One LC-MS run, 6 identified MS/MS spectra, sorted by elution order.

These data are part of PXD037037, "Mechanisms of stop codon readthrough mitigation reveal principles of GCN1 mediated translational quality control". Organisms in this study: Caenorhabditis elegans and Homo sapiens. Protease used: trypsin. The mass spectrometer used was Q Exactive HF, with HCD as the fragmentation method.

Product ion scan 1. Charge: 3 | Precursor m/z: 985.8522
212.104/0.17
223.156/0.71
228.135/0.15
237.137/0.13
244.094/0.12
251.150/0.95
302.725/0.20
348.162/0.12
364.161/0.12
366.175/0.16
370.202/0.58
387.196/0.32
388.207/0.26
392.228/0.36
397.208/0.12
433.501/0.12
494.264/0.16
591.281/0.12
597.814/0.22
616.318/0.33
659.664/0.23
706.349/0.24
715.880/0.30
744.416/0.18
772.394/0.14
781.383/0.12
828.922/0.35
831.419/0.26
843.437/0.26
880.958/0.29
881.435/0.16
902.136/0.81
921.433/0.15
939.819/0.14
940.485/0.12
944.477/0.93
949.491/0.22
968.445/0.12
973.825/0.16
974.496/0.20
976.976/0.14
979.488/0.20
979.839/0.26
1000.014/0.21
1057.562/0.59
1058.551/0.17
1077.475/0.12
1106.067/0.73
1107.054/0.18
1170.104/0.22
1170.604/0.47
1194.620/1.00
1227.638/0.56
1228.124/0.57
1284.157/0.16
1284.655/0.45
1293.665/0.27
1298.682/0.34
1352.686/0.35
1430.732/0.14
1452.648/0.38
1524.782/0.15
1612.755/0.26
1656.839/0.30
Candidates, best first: {"HLHIDKPDTLQPEHVHITASGLQPDR at M+1": "secure, 99%"}
PTMs: none
Calculated mass: 2953.5159 Da
Matched intensity: 68%
Taxon: Caenorhabditis elegans
Ions assigned:
212.104/0.17 [?]
223.156/0.71 [a2]
228.135/0.15 [?]
237.137/0.13 [?]
244.094/0.12 [?]
251.150/0.95 [b2]
302.725/0.20 [?]
348.162/0.12 [?]
364.161/0.12 [int PEH]
366.175/0.16 [int HID]
370.202/0.58 [b3-18]
387.196/0.32 [y3]
388.207/0.26 [b3]
392.228/0.36 [?]
397.208/0.12 [?]
433.501/0.12 [?]
494.264/0.16 [?]
591.281/0.12 [?]
597.814/0.22 [y11^2]
616.318/0.33 [b5]
659.664/0.23 [?]
706.349/0.24 [?]
715.880/0.30 [y13^2]
744.416/0.18 [b6]
772.394/0.14 [y7]
781.383/0.12 [?]
828.922/0.35 [y15^2]
831.419/0.26 [b14^2]
843.437/0.26 [y8]
880.958/0.29 [b15^2]
881.435/0.16 [?]
902.136/0.81 [?]
921.433/0.15 [?]
939.819/0.14 [y25^3]
940.485/0.12 [b16-18^2]
944.477/0.93 [y9]
949.491/0.22 [b16^2]
968.445/0.12 [?]
973.825/0.16 [?]
974.496/0.20 [?]
976.976/0.14 [?]
979.488/0.20 [?]
979.839/0.26 [precursor-17^3]
1000.014/0.21 [y18^2]
1057.562/0.59 [b9]
1058.551/0.17 [?]
1077.475/0.12 [?]
1106.067/0.73 [y20^2]
1107.054/0.18 [?]
1170.104/0.22 [y21^2]
1170.604/0.47 [b10]
1194.620/1.00 [y11]
1227.638/0.56 [y22^2]
1228.124/0.57 [?]
1284.157/0.16 [y23^2]
1284.655/0.45 [b23^2]
1293.665/0.27 [y12]
1298.682/0.34 [b11]
1352.686/0.35 [y24^2]
1430.732/0.14 [y13]
1452.648/0.38 [?]
1524.782/0.15 [b13]
1612.755/0.26 [?]
1656.839/0.30 [y15]

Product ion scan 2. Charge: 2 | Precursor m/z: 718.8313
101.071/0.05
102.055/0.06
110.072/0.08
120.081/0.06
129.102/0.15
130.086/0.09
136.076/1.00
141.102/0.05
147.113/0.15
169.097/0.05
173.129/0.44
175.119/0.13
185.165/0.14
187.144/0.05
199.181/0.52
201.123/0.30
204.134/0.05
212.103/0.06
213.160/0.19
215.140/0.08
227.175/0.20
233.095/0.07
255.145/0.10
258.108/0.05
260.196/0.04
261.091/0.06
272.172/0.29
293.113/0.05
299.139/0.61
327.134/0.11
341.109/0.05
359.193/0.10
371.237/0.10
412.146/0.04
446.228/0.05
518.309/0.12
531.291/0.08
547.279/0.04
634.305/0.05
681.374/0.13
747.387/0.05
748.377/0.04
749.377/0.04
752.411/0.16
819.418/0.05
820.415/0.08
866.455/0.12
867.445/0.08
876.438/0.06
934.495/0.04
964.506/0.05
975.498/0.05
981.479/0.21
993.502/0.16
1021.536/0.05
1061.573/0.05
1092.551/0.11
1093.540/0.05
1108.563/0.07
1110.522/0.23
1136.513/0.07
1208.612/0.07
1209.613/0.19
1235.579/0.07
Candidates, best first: {"YYEN(deam)NAYFVPR": "probable, 85%", "YYENN(deam)AYFVPR": "outside chance, 10%"}
PTMs: deamidation on N4
Calculated mass: 1435.6408 Da
Matched intensity: 42%
Taxon: Caenorhabditis elegans
Ions assigned for the leading candidate:
101.071/0.05 [?]
102.055/0.06 [imm E]
110.072/0.08 [?]
120.081/0.06 [imm F]
129.102/0.15 [?]
130.086/0.09 [?]
136.076/1.00 [imm Y]
141.102/0.05 [?]
147.113/0.15 [?]
169.097/0.05 [?]
173.129/0.44 [?]
175.119/0.13 [y1]
185.165/0.14 [?]
187.144/0.05 [?]
199.181/0.52 [?]
201.123/0.30 [?]
204.134/0.05 [?]
212.103/0.06 [?]
213.160/0.19 [?]
215.140/0.08 [?]
227.175/0.20 [?]
233.095/0.07 [?]
255.145/0.10 [y2-17]
258.108/0.05 [?]
260.196/0.04 [?]
261.091/0.06 [?]
272.172/0.29 [y2]
293.113/0.05 [int YE]
299.139/0.61 [a2]
327.134/0.11 [b2]
341.109/0.05 [?]
359.193/0.10 [?]
371.237/0.10 [y3]
412.146/0.04 [?]
446.228/0.05 [?]
518.309/0.12 [y4]
531.291/0.08 [?]
547.279/0.04 [?]
634.305/0.05 [?]
681.374/0.13 [y5]
747.387/0.05 [?]
748.377/0.04 [?]
749.377/0.04 [?]
752.411/0.16 [y6]
819.418/0.05 [?]
820.415/0.08 [?]
866.455/0.12 [y7]
867.445/0.08 [?]
876.438/0.06 [?]
934.495/0.04 [?]
964.506/0.05 [?]
975.498/0.05 [?]
981.479/0.21 [y8]
993.502/0.16 [?]
1021.536/0.05 [?]
1061.573/0.05 [?]
1092.551/0.11 [?]
1093.540/0.05 [?]
1108.563/0.07 [?]
1110.522/0.23 [y9]
1136.513/0.07 [?]
1208.612/0.07 [?]
1209.613/0.19 [?]
1235.579/0.07 [?]

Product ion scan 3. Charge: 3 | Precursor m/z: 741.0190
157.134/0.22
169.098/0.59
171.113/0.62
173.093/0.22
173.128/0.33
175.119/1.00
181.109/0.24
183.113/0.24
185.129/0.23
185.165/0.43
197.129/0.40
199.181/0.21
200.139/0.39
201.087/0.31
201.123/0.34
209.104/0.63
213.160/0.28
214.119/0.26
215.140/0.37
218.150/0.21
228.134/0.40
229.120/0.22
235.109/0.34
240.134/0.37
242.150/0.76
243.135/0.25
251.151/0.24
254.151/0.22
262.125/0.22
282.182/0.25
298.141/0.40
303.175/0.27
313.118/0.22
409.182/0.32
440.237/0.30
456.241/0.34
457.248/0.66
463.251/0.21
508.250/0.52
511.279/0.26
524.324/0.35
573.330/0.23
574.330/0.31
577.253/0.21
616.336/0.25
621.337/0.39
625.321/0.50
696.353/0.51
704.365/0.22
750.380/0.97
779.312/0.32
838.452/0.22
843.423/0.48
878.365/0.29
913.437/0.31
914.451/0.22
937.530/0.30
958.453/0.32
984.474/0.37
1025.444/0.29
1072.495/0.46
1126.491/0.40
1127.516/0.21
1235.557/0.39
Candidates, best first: {"HAAEVLEYAYNDFANAHQR at M+2": "secure, 99%"}
PTMs: none
Calculated mass: 2218.0192 Da
Matched intensity: 37%
Taxon: Caenorhabditis elegans
Ions assigned:
157.134/0.22 [?]
169.098/0.59 [?]
171.113/0.62 [?]
173.093/0.22 [?]
173.128/0.33 [?]
175.119/1.00 [y1]
181.109/0.24 [a2]
183.113/0.24 [?]
185.129/0.23 [?]
185.165/0.43 [?]
197.129/0.40 [?]
199.181/0.21 [?]
200.139/0.39 [?]
201.087/0.31 [?]
201.123/0.34 [?]
209.104/0.63 [b2]
213.160/0.28 [?]
214.119/0.26 [?]
215.140/0.37 [?]
218.150/0.21 [?]
228.134/0.40 [?]
229.120/0.22 [?]
235.109/0.34 [?]
240.134/0.37 [?]
242.150/0.76 [?]
243.135/0.25 [?]
251.151/0.24 [?]
254.151/0.22 [?]
262.125/0.22 [b3-18]
282.182/0.25 [?]
298.141/0.40 [?]
303.175/0.27 [y2]
313.118/0.22 [?]
409.182/0.32 [b4]
440.237/0.30 [y3]
456.241/0.34 [?]
457.248/0.66 [?]
463.251/0.21 [?]
508.250/0.52 [b5]
511.279/0.26 [y4]
524.324/0.35 [?]
573.330/0.23 [?]
574.330/0.31 [?]
577.253/0.21 [?]
616.336/0.25 [?]
621.337/0.39 [b6]
625.321/0.50 [y5]
696.353/0.51 [y6]
704.365/0.22 [?]
750.380/0.97 [b7]
779.312/0.32 [?]
838.452/0.22 [?]
843.423/0.48 [y7]
878.365/0.29 [?]
913.437/0.31 [b8]
914.451/0.22 [?]
937.530/0.30 [?]
958.453/0.32 [y8]
984.474/0.37 [b9]
1025.444/0.29 [?]
1072.495/0.46 [y9]
1126.491/0.40 [?]
1127.516/0.21 [?]
1235.557/0.39 [y10]

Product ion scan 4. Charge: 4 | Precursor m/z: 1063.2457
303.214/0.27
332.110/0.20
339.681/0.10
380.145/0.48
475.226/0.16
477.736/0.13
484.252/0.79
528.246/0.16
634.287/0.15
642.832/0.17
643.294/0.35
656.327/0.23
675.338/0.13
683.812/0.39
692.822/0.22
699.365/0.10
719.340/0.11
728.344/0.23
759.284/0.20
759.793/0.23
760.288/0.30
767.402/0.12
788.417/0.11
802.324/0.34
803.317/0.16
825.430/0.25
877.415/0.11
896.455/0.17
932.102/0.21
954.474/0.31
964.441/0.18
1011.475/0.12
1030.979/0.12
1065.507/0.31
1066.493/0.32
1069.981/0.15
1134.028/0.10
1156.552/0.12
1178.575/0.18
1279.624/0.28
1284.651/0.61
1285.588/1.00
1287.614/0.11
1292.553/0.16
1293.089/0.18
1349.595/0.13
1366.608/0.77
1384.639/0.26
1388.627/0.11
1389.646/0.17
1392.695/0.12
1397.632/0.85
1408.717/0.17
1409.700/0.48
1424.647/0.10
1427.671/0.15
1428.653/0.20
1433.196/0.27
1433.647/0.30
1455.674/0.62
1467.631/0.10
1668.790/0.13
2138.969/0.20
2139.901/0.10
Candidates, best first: {"REPTPPFETDDVAPLSDDKPQFGNQTPEEDETTFDRK at M+1": "probable, 90%"}
PTMs: none
Calculated mass: 4247.9407 Da
Matched intensity: 60%
Taxon: Caenorhabditis elegans
Ions assigned:
303.214/0.27 [y2]
332.110/0.20 [int TDD]
339.681/0.10 [b6^2]
380.145/0.48 [?]
475.226/0.16 [?]
477.736/0.13 [b8^2]
484.252/0.79 [b4]
528.246/0.16 [?]
634.287/0.15 [b11-18^2]
642.832/0.17 [?]
643.294/0.35 [b11^2]
656.327/0.23 [int PLSDDK]
675.338/0.13 [?]
683.812/0.39 [y11^2]
692.822/0.22 [b12^2]
699.365/0.10 [?]
719.340/0.11 [b13-18^2]
728.344/0.23 [b13^2]
759.284/0.20 [?]
759.793/0.23 [?]
760.288/0.30 [?]
767.402/0.12 [y6]
788.417/0.11 [?]
802.324/0.34 [?]
803.317/0.16 [?]
825.430/0.25 [b7]
877.415/0.11 [?]
896.455/0.17 [y7]
932.102/0.21 [y24^3]
954.474/0.31 [b8]
964.441/0.18 [?]
1011.475/0.12 [y8]
1030.979/0.12 [?]
1065.507/0.31 [?]
1066.493/0.32 [?]
1069.981/0.15 [y18^2]
1134.028/0.10 [y19^2]
1156.552/0.12 [?]
1178.575/0.18 [?]
1279.624/0.28 [?]
1284.651/0.61 [?]
1285.588/1.00 [b11]
1287.614/0.11 [?]
1292.553/0.16 [y22^2]
1293.089/0.18 [?]
1349.595/0.13 [y11-17]
1366.608/0.77 [y11]
1384.639/0.26 [b12]
1388.627/0.11 [y24-18^2]
1389.646/0.17 [?]
1392.695/0.12 [?]
1397.632/0.85 [y24^2]
1408.717/0.17 [?]
1409.700/0.48 [?]
1424.647/0.10 [y25-17^2]
1427.671/0.15 [a13]
1428.653/0.20 [?]
1433.196/0.27 [b26-18^2]
1433.647/0.30 [b26-17^2]
1455.674/0.62 [b13]
1467.631/0.10 [y12]
1668.790/0.13 [?]
2138.969/0.20 [y18]
2139.901/0.10 [?]

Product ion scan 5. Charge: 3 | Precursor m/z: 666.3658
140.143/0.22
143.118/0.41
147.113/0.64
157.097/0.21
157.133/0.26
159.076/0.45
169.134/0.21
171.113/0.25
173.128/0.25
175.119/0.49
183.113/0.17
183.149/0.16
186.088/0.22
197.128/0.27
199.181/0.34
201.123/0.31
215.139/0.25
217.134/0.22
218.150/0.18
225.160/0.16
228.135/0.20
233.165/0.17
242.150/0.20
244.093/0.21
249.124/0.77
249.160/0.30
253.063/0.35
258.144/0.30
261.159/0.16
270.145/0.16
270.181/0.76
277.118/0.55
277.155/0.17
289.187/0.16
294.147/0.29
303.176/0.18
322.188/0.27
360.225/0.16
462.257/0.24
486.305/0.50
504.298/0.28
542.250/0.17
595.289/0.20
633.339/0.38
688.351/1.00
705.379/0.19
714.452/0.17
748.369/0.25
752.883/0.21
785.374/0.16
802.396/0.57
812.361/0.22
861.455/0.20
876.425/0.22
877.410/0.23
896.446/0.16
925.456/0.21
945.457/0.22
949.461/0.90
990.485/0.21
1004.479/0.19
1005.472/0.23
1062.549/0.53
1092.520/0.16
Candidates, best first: {"RLYAEQDQLYLQLAAAK at M+3": "secure, 99%"}
PTMs: none
Calculated mass: 1993.0633 Da
Matched intensity: 22%
Taxon: Caenorhabditis elegans
Ions assigned:
140.143/0.22 [?]
143.118/0.41 [?]
147.113/0.64 [y1]
157.097/0.21 [?]
157.133/0.26 [?]
159.076/0.45 [?]
169.134/0.21 [?]
171.113/0.25 [?]
173.128/0.25 [?]
175.119/0.49 [?]
183.113/0.17 [?]
183.149/0.16 [?]
186.088/0.22 [?]
197.128/0.27 [?]
199.181/0.34 [?]
201.123/0.31 [y2-17]
215.139/0.25 [?]
217.134/0.22 [b3^2]
218.150/0.18 [y2]
225.160/0.16 [?]
228.135/0.20 [?]
233.165/0.17 [?]
242.150/0.20 [?]
244.093/0.21 [?]
249.124/0.77 [?]
249.160/0.30 [?]
253.063/0.35 [?]
258.144/0.30 [?]
261.159/0.16 [?]
270.145/0.16 [?]
270.181/0.76 [?]
277.118/0.55 [?]
277.155/0.17 [?]
289.187/0.16 [y3]
294.147/0.29 [?]
303.176/0.18 [?]
322.188/0.27 [?]
360.225/0.16 [y4]
462.257/0.24 [?]
486.305/0.50 [?]
504.298/0.28 [b4]
542.250/0.17 [?]
595.289/0.20 [?]
633.339/0.38 [b5]
688.351/1.00 [b11-18^2]
705.379/0.19 [?]
714.452/0.17 [y7]
748.369/0.25 [?]
752.883/0.21 [b12-17^2]
785.374/0.16 [?]
802.396/0.57 [?]
812.361/0.22 [?]
861.455/0.20 [?]
876.425/0.22 [b7]
877.410/0.23 [?]
896.446/0.16 [?]
925.456/0.21 [?]
945.457/0.22 [?]
949.461/0.90 [?]
990.485/0.21 [?]
1004.479/0.19 [b8]
1005.472/0.23 [?]
1062.549/0.53 [?]
1092.520/0.16 [?]

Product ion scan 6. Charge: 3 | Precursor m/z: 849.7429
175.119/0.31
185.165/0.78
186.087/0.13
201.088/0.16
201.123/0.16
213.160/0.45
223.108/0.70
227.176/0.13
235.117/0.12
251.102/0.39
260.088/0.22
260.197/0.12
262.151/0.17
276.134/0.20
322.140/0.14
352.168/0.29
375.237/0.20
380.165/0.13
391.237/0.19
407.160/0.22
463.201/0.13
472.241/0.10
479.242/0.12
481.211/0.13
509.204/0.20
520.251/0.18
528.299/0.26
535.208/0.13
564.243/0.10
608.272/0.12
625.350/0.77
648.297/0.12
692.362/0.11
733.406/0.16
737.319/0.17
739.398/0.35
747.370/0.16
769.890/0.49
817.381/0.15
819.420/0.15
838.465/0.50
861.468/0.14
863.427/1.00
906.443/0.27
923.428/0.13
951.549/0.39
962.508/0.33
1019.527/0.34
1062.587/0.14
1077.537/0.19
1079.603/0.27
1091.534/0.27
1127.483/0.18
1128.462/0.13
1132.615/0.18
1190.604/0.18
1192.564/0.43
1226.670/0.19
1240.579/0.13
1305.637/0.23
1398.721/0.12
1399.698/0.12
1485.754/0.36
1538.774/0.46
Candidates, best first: {"NAIEHETQM(ox)GLIDDTQNMILSR at M+2": "secure, 99%"}
PTMs: oxidation on M9
Calculated mass: 2544.1948 Da
Matched intensity: 18%
Taxon: Caenorhabditis elegans
Ions assigned:
175.119/0.31 [y1]
185.165/0.78 [?]
186.087/0.13 [b2]
201.088/0.16 [?]
201.123/0.16 [?]
213.160/0.45 [?]
223.108/0.70 [?]
227.176/0.13 [?]
235.117/0.12 [?]
251.102/0.39 [?]
260.088/0.22 [?]
260.197/0.12 [?]
262.151/0.17 [y2]
276.134/0.20 [?]
322.140/0.14 [?]
352.168/0.29 [?]
375.237/0.20 [y3]
380.165/0.13 [?]
391.237/0.19 [?]
407.160/0.22 [?]
463.201/0.13 [?]
472.241/0.10 [?]
479.242/0.12 [?]
481.211/0.13 [?]
509.204/0.20 [?]
520.251/0.18 [?]
528.299/0.26 [?]
535.208/0.13 [?]
564.243/0.10 [b10^2]
608.272/0.12 [?]
625.350/0.77 [?]
648.297/0.12 [?]
692.362/0.11 [?]
733.406/0.16 [y6]
737.319/0.17 [?]
739.398/0.35 [?]
747.370/0.16 [?]
769.890/0.49 [?]
817.381/0.15 [?]
819.420/0.15 [?]
838.465/0.50 [?]
861.468/0.14 [y7]
863.427/1.00 [?]
906.443/0.27 [?]
923.428/0.13 [b8]
951.549/0.39 [?]
962.508/0.33 [y8]
1019.527/0.34 [?]
1062.587/0.14 [?]
1077.537/0.19 [y9]
1079.603/0.27 [?]
1091.534/0.27 [?]
1127.483/0.18 [b10]
1128.462/0.13 [?]
1132.615/0.18 [?]
1190.604/0.18 [?]
1192.564/0.43 [y10]
1226.670/0.19 [?]
1240.579/0.13 [b11]
1305.637/0.23 [y11]
1398.721/0.12 [?]
1399.698/0.12 [?]
1485.754/0.36 [?]
1538.774/0.46 [?]